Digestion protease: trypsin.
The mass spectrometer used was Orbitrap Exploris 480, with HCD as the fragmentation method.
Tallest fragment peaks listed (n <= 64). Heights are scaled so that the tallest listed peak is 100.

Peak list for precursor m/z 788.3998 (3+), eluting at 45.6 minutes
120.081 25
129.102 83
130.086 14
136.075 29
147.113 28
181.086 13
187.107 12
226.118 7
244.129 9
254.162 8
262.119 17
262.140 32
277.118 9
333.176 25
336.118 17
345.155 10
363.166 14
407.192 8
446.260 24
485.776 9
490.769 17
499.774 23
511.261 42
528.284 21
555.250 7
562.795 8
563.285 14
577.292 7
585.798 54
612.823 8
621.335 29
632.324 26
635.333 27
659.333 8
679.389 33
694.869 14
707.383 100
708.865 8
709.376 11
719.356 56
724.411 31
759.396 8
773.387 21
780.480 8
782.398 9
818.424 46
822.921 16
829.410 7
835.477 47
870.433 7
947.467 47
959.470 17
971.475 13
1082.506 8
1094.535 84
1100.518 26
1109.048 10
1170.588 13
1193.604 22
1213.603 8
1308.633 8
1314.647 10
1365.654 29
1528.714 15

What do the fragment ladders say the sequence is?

In neutral form, the 3+ precursor at m/z 788.3998 has a mass of 2362.178 Da.

From a start of water plus a proton (19.018), the y ions read from the C-terminal end:
y1 147.113: +128.095 = K
y2 262.140: +115.027 = D
y3 333.176: +71.036 = A
y4 446.260: +113.084 = L/I
y 632.324: +186.064 = perhaps W, or A + D, or E + G (order unknown)
y 719.356: +87.032 = S
y 818.424: +99.068 = V
y 947.467: +129.043 = E
y 1094.535: +147.068 = F
y 1193.604: +99.069 = V
y 1308.633: +115.029 = D
y 1365.654: +57.021 = G
y 1528.714: +163.060 = Y
The gap from the last y ion to the whole peptide (MH+) is 834.47, which corresponds to an unassigned stretch

b ions, from the N-terminus, starting at a proton (1.007):
b2 254.162: +253.155 = perhaps P + R (order unknown)
b4 511.261: +257.099 = perhaps A + W, or C(+57.02) + P, or E + Q (order unknown)
b6 707.383: +196.122 = perhaps P + V (order unknown)
b7 835.477: +128.094 = K
b 1170.588: +335.111 = an unassigned stretch

Reading, N- to C-terminus: {253.155}{257.099}{196.122}KYGDVFEVS{186.064}LADK (unresolved stretches are given as masses). Read L as L or I.

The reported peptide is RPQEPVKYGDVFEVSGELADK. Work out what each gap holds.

- RP: calculated 253.154, observed 253.155
- QE: calculated 257.101, observed 257.099
- PV: calculated 196.121, observed 196.122
- GE: calculated 186.064, observed 186.064
The whole peptide comes to 2362.180 Da, against 2362.178 measured.

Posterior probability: 0.99
Fragment matches: 120.08 -> Imm-F | 129.10 -> y1-H2O | 130.09 -> y1-NH3 | 136.08 -> Imm-Y | 147.11 -> y1 | 187.11 -> int(VS) | 226.12 -> int(PQ) | 244.13 -> y2-H2O | 254.16 -> b2 | 262.14 -> y2 | 277.12 -> int(FE) | 333.18 -> y3 | 336.12 -> int(YGD) | 446.26 -> y4 | 490.77 -> b8-H2O++ | 499.77 -> b8++ | 511.26 -> b4 | 528.28 -> b9++ | 585.80 -> b10++ | 632.32 -> y6 | 635.33 -> b11++ | 679.39 -> a6 | 707.38 -> b6 | 708.87 -> b12++ | 719.36 -> y7 | 773.39 -> b13++ | 782.40 -> precursor-H2O+++ | 818.42 -> y8 | 822.92 -> b14++ | 835.48 -> b7 | 947.47 -> y9 | 959.47 -> b17++ | 1094.54 -> y10 | 1109.05 -> b20++ | 1170.59 -> b10 | 1193.60 -> y11 | 1308.63 -> y12 | 1365.65 -> y13 | 1528.71 -> y14